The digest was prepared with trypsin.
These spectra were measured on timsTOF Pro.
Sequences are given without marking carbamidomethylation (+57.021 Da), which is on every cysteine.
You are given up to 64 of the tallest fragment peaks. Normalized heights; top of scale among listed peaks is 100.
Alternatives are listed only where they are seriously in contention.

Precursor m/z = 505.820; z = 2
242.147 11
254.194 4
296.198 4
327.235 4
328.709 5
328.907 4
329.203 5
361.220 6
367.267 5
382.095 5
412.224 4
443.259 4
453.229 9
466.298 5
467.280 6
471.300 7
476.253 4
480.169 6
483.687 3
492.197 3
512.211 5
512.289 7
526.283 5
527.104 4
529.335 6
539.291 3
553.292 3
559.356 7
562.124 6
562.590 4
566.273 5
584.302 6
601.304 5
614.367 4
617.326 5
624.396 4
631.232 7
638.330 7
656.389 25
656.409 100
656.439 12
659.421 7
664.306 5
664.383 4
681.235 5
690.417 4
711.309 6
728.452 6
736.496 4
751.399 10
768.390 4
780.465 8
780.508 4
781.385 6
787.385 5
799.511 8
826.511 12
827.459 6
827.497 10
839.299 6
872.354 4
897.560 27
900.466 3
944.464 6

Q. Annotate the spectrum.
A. 656.409: y6 | 897.560: y9 | 826.511: y8 | 242.147: b3 | 559.356: y5 | 361.220: y3 | 328.709: y6++ | 296.198: PVV internal | 443.259: y4-NH3

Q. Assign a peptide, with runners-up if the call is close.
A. LAGLPVVVSR (99%)

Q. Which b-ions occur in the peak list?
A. b3.

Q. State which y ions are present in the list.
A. y3, y5, y6, y8 and y9.

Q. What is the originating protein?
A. Feruloyl-CoA synthetase (CCNA_00395, A0A0H3C4G9), residues 170 to 179.

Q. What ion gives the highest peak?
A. That's y6 at m/z 656.409, in other words the last 6 residues (PVVVSR), charge 1+.